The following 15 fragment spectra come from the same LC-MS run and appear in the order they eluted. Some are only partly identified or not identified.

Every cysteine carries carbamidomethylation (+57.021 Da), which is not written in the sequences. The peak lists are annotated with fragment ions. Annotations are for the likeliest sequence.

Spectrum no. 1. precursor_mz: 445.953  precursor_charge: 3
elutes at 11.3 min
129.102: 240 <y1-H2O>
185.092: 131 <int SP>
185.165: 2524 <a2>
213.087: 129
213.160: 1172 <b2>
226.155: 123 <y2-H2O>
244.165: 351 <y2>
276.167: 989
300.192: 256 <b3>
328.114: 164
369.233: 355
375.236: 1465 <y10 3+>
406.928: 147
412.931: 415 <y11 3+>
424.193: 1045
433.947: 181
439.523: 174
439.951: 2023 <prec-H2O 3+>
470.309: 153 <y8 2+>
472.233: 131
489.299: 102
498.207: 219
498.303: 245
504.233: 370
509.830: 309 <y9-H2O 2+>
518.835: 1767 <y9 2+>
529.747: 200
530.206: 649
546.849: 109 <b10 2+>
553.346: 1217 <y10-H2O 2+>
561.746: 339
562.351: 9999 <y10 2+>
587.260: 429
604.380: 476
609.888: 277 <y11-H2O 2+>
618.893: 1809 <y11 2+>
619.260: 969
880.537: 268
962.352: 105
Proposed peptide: VISPKSRPVKPK
Conf.: very likely, 90%
Also possible: -
Modified residues: none
Molecular formula: C61H110N18O15
Explained intensity: 76%
Measured neutral mass: 1334.837 Da

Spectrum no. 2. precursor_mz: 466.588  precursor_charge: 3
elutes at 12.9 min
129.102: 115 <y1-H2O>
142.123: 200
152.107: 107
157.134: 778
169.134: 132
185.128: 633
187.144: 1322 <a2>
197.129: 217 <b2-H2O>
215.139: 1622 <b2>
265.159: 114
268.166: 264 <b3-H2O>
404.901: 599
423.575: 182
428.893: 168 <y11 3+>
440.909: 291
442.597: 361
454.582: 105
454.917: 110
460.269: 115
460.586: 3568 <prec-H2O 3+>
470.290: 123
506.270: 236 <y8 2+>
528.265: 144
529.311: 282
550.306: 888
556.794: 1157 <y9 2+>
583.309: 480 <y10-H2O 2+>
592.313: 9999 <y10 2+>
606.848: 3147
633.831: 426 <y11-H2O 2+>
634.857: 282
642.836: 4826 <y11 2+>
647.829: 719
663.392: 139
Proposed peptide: LTATQSHLENRK
Conf.: very likely, 90%
Also possible: -
Modified residues: none
Molecular formula: C58H100N20O20
Explained intensity: 72%
Measured neutral mass: 1396.742 Da

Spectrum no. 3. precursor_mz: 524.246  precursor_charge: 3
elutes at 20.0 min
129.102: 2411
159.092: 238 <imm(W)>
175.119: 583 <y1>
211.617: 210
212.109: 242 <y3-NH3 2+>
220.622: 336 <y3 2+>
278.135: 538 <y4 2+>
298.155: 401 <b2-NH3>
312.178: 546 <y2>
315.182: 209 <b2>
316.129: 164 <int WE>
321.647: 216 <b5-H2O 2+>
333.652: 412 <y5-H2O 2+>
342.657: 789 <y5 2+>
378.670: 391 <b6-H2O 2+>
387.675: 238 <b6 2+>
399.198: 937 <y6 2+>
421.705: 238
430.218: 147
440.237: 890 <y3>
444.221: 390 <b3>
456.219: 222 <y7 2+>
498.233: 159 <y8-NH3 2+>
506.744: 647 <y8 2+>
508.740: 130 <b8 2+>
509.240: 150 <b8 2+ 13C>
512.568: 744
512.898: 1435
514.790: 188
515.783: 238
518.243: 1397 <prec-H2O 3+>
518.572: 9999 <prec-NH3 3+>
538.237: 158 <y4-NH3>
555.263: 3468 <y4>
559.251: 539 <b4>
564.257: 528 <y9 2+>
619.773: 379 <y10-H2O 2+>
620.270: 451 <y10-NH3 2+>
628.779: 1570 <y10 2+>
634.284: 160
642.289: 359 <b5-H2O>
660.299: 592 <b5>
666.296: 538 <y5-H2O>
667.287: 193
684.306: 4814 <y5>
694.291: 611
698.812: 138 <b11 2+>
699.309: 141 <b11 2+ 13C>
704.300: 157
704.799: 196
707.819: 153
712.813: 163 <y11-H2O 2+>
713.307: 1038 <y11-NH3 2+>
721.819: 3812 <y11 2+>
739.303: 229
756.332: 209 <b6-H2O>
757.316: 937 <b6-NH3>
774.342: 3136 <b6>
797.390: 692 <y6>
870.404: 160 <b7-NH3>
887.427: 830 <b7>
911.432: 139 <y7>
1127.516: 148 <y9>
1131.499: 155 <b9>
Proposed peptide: KWEDTNIEDQHR
Conf.: near certain, 99%
Also possible: -
Modified residues: none
Molecular formula: C66H99N21O24
Explained intensity: 86%
Measured neutral mass: 1569.716 Da

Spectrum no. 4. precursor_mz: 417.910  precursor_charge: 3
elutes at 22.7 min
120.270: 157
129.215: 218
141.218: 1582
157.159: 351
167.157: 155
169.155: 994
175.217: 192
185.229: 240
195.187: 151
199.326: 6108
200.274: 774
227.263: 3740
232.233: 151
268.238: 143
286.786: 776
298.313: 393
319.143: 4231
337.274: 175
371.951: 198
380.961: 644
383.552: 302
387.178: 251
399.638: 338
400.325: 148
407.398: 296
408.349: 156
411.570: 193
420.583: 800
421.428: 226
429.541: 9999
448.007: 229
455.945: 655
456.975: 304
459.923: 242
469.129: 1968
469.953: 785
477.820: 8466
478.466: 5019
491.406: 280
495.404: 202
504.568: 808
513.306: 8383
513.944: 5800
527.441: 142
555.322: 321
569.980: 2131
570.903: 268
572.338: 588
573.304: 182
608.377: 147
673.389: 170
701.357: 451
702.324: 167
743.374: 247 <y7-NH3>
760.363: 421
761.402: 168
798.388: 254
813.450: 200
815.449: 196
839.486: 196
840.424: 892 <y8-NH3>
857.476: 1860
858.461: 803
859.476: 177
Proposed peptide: LLAPPSTPSRGR
Conf.: toss-up, 60%
Also possible: -
Measured neutral mass: 1250.708 Da

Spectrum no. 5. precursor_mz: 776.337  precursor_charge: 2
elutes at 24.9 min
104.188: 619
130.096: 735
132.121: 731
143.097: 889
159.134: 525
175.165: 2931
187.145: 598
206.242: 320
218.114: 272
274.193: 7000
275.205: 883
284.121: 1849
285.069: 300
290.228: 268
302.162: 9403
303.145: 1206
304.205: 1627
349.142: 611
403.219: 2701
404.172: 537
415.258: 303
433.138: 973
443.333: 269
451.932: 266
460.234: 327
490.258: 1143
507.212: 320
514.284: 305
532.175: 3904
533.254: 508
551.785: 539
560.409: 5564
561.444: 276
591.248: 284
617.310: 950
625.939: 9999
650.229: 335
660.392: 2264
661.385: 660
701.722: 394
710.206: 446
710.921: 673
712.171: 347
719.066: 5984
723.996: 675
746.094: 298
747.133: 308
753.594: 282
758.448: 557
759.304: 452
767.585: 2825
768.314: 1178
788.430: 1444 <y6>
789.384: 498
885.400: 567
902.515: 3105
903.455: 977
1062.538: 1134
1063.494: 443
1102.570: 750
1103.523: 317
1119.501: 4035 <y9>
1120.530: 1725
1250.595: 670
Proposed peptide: DWMGCNQKEVER
Conf.: toss-up, 60%
Also possible: -
Measured neutral mass: 1550.659 Da

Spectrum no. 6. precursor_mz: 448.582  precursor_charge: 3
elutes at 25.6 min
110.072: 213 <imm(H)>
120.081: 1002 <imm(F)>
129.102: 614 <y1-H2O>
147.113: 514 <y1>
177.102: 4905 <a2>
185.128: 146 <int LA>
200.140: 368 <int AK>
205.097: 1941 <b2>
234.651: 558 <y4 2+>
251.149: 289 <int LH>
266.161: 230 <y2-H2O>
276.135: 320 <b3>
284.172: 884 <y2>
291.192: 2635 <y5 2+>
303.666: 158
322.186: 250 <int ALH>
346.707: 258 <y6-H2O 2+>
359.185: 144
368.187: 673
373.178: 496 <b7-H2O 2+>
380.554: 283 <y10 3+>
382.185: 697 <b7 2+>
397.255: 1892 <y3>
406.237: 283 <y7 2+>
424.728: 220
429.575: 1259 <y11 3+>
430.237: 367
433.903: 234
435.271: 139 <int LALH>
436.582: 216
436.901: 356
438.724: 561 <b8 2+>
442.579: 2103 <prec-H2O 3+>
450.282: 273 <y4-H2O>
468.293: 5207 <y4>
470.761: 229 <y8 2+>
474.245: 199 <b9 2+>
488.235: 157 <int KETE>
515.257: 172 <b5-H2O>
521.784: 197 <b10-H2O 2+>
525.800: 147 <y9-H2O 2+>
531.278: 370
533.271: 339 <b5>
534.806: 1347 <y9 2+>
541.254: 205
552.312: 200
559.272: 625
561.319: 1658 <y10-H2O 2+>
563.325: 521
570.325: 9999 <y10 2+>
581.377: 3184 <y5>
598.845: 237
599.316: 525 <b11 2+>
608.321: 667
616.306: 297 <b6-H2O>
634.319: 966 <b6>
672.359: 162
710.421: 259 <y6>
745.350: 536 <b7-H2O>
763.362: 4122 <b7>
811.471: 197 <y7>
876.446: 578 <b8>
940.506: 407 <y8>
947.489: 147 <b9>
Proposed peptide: GFAKETELALHK
Conf.: near certain, 99%
Also possible: -
Modified residues: none
Molecular formula: C61H98N16O18
Explained intensity: 91%
Measured neutral mass: 1342.724 Da

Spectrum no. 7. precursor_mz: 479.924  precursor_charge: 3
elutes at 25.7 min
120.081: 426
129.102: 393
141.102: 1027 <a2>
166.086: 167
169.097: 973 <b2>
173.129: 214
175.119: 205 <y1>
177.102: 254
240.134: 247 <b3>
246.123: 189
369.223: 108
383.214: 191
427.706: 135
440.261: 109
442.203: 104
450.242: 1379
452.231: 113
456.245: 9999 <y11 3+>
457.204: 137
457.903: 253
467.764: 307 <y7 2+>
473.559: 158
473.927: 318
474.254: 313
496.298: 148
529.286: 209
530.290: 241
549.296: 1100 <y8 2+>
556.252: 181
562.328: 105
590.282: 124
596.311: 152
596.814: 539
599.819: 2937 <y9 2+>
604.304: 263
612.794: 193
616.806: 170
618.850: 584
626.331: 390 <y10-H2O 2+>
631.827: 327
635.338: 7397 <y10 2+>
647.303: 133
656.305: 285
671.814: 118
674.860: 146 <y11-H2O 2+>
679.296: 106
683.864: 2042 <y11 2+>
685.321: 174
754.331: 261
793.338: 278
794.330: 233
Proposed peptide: APATYQALYQRR
Conf.: near certain, 99%
Also possible: -
Modified residues: none
Molecular formula: C64H100N20O18
Explained intensity: 73%
Measured neutral mass: 1436.750 Da

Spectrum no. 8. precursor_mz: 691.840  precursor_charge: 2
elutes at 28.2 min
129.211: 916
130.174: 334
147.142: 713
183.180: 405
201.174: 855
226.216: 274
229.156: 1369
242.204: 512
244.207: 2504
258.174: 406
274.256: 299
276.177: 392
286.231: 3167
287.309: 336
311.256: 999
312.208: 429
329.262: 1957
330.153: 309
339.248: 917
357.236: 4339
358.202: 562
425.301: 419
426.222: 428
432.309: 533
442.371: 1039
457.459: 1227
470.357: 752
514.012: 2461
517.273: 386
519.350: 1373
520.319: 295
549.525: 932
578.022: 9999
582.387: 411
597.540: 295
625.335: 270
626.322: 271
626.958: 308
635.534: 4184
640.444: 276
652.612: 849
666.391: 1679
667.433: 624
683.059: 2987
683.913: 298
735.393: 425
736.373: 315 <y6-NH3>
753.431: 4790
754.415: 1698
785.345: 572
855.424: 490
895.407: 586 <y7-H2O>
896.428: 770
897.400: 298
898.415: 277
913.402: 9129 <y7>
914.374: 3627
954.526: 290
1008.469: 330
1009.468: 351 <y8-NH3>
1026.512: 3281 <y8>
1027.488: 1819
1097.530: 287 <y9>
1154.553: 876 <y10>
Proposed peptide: LDGALCSFSREK
Conf.: very likely, 90%
Also possible: -
Modified residues: only the fixed ones
Molecular formula: C58H95N17O20S
Explained intensity: 18%
Measured neutral mass: 1381.665 Da

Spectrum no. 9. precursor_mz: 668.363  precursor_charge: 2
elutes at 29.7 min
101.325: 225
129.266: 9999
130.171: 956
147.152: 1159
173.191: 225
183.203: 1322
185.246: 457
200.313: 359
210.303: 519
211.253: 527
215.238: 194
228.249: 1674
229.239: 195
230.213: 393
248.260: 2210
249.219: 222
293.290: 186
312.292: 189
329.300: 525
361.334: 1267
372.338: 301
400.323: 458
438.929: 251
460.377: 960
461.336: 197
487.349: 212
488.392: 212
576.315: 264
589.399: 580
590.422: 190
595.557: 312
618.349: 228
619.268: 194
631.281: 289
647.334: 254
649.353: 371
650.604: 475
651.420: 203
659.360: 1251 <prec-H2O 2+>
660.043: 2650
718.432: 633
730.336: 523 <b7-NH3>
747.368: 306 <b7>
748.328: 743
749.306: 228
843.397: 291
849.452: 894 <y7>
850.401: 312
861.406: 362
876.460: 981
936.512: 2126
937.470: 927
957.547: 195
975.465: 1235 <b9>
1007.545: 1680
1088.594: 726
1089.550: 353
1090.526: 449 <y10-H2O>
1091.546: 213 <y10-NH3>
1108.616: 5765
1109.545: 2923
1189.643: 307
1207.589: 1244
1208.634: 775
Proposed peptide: KVTASMEEVLTK
Conf.: very likely, 90%
Also possible: -
Modified residues: none
Molecular formula: C57H102N14O20S
Explained intensity: 9%
Measured neutral mass: 1334.711 Da

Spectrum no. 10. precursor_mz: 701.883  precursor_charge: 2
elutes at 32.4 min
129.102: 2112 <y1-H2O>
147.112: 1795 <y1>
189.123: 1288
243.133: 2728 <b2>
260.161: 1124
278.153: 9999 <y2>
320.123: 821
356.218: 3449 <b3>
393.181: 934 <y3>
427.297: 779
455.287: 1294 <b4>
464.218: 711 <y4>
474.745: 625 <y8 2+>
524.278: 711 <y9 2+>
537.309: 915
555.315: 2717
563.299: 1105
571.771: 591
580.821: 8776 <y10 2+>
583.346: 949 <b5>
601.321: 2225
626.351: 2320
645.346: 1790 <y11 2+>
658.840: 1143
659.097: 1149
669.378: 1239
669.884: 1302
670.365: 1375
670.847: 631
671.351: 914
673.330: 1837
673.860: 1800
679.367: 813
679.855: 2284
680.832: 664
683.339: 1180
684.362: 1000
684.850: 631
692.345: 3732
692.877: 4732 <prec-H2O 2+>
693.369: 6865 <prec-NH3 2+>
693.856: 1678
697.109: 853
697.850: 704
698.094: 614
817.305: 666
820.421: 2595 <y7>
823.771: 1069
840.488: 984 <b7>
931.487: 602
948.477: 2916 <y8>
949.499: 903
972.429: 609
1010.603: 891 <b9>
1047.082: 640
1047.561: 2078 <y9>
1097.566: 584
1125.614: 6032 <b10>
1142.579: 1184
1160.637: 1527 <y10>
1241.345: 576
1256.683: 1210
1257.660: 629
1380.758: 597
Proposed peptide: LELVQKEVADMK
Conf.: near certain, 99%
Also possible: -
Modified residues: none
Molecular formula: C61H107N15O20S
Explained intensity: 57%
Measured neutral mass: 1401.751 Da

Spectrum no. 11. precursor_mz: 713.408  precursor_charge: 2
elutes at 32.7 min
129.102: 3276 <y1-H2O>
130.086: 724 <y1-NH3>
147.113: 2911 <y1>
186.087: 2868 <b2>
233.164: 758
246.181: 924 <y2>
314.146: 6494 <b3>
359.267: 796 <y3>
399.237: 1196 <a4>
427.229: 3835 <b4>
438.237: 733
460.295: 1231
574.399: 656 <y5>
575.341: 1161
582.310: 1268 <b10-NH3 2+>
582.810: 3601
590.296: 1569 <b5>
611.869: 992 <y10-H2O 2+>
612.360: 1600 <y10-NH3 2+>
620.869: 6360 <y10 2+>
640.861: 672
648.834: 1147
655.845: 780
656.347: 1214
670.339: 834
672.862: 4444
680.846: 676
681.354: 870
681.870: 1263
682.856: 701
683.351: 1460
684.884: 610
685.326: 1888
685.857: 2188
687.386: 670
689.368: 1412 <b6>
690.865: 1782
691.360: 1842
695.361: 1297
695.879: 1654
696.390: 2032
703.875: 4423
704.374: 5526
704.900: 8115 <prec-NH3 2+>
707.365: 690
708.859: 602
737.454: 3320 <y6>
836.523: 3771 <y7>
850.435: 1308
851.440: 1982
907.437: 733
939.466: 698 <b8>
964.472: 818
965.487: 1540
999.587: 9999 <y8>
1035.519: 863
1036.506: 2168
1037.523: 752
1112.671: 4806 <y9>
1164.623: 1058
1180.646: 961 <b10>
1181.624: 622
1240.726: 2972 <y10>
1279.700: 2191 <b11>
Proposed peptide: GQQIYVYSKLVK
Conf.: near certain, 99%
Also possible: -
Modified residues: none
Molecular formula: C67H108N16O18
Explained intensity: 56%
Measured neutral mass: 1424.801 Da

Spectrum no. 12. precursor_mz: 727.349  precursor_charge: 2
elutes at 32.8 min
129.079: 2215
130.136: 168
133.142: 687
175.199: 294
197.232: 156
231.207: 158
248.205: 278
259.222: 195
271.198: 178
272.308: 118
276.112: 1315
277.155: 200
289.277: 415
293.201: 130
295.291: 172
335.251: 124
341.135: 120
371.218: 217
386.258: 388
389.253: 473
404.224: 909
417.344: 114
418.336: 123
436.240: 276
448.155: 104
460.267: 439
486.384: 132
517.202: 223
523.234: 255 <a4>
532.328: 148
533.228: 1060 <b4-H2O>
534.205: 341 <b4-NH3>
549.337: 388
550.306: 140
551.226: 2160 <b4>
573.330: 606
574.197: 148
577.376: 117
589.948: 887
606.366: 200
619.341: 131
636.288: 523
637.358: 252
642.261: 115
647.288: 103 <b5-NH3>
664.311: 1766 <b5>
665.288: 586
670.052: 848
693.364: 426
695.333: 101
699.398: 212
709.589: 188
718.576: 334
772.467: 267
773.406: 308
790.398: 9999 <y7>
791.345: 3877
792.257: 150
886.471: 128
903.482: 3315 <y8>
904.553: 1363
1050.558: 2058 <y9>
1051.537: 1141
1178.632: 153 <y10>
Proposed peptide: DCKFLPSGTLCR
Conf.: very likely, 90%
Also possible: -
Modified residues: only the fixed ones
Molecular formula: C61H100N18O19S2
Explained intensity: 47%
Measured neutral mass: 1452.683 Da

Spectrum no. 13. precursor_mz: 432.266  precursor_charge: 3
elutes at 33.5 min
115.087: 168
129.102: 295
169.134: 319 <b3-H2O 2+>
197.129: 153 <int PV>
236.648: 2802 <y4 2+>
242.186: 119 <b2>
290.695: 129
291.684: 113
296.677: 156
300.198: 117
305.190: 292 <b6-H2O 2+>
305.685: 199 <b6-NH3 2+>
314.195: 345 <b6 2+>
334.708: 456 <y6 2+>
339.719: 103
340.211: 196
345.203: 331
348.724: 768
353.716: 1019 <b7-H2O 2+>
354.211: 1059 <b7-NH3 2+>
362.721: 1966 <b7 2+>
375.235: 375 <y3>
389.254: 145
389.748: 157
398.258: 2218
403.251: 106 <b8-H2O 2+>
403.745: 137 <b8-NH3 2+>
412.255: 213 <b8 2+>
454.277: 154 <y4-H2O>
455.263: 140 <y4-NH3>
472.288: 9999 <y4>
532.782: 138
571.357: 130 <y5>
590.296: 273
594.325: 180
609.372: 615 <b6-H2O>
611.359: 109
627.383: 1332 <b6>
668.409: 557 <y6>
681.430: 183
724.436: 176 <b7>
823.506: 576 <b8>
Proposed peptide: LKLQGSPVPSLR
Conf.: very likely, 90%
Also possible: -
Modified residues: none
Molecular formula: C58H103N17O16
Explained intensity: 80%
Measured neutral mass: 1293.776 Da

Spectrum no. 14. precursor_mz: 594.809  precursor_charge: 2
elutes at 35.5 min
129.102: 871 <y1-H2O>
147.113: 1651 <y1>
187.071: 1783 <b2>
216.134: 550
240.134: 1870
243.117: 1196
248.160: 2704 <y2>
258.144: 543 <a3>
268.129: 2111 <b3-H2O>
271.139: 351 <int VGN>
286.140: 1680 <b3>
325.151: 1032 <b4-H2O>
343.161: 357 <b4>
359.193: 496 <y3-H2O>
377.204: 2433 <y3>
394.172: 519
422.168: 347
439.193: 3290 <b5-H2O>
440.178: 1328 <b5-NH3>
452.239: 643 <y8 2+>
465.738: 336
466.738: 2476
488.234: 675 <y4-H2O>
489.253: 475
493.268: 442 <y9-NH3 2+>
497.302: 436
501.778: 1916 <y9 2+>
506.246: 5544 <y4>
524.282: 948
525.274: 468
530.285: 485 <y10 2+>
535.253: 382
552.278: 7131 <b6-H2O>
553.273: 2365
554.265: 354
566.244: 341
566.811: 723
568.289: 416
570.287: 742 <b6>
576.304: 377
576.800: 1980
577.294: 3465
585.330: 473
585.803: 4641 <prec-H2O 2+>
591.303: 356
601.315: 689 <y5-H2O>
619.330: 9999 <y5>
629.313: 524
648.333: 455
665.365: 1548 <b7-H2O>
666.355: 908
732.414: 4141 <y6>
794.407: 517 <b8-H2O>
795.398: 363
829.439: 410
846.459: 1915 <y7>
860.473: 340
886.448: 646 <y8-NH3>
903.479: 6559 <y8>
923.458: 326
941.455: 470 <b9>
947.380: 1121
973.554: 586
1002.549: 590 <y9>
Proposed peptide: EGVGNILEETK
Conf.: near certain, 99%
Also possible: -
Modified residues: none
Molecular formula: C50H85N13O20
Explained intensity: 73%
Measured neutral mass: 1187.603 Da

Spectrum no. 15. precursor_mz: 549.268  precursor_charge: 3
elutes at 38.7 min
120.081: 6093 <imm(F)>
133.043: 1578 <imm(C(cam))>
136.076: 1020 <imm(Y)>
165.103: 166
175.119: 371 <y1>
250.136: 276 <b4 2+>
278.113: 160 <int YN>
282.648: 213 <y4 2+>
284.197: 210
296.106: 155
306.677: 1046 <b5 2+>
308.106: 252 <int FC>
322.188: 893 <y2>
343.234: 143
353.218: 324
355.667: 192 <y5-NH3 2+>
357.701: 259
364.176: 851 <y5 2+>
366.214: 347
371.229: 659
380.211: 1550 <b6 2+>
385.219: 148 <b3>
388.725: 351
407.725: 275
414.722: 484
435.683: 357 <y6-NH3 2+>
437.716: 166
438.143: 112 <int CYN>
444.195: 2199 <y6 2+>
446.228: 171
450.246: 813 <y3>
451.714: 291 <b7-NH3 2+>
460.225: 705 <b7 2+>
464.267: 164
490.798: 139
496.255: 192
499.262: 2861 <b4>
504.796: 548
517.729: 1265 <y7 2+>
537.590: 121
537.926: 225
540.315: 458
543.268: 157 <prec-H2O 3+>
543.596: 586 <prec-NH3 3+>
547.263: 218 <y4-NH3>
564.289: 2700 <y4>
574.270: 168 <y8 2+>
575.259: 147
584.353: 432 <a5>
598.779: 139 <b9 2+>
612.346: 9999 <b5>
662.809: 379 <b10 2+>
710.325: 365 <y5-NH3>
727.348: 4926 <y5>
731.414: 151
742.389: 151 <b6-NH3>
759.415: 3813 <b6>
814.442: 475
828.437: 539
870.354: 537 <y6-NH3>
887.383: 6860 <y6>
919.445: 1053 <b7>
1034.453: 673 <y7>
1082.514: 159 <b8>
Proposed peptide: REVNLFCYNQFR
Conf.: near certain, 99%
Also possible: -
Modified residues: only the fixed ones
Molecular formula: C73H108N22O20S
Explained intensity: 89%
Measured neutral mass: 1644.782 Da

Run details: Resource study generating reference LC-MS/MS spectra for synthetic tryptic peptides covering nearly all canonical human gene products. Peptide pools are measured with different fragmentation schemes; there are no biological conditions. Conditions of this sample: run type: standard. Fragmentation = HCD. Material: synthetic peptides.